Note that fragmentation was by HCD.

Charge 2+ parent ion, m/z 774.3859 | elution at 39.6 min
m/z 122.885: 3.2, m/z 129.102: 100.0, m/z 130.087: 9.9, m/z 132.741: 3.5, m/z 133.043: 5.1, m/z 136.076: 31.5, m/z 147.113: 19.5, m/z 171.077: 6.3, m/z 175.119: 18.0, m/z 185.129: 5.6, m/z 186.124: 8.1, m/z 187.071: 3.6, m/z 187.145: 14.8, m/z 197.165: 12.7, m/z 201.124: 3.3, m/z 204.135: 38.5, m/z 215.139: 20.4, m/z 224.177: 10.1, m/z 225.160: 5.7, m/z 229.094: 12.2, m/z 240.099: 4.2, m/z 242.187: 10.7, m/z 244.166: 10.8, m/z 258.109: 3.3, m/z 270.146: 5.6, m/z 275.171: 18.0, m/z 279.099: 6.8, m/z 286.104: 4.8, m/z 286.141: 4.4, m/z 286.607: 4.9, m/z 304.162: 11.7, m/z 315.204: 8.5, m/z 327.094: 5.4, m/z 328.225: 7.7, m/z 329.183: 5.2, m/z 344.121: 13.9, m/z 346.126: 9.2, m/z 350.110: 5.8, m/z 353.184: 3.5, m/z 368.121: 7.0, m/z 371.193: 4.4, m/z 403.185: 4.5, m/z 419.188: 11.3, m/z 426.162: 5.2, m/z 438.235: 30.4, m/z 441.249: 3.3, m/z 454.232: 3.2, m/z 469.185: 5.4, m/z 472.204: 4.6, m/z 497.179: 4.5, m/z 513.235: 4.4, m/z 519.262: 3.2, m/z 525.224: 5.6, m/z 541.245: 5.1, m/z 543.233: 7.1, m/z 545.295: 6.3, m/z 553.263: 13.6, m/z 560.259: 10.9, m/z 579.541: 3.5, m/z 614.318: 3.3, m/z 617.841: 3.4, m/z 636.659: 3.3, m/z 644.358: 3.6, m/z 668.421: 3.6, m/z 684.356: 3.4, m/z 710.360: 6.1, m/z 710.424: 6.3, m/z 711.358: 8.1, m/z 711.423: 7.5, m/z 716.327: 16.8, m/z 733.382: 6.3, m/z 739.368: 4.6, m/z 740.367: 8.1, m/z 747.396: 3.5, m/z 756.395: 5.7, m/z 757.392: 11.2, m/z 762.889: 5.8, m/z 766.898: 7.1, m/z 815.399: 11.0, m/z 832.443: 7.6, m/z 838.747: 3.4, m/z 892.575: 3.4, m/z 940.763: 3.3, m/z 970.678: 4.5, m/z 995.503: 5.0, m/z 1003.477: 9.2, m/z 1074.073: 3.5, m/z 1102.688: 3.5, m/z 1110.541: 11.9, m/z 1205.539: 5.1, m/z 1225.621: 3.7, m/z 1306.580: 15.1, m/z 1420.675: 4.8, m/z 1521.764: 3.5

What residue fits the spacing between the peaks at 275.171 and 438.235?
They sit 163.064 apart, and that matches tyrosine (Y) (residue mass 163.063).

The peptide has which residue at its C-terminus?
Lysine (K)

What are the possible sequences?
* KLTSDSTVYDYAGK (confidence 0.99)

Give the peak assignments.
y1-H2O 129.102
y2 204.135
immonium Y 136.076
y4 438.235
y1 147.113
y3 275.171
y6 716.327
y12 1306.580
y5 553.263
b10 1110.541
y7 815.399
b2 242.187
b2-H2O 224.177
y1-NH3 130.087
y9 1003.477
y2-H2O 186.124
b8 832.443
b5 545.295
b7 733.382
b2-NH3 225.160
y11 1205.539
b9 995.503
internal-DSTV 403.185
b6-H2O 614.318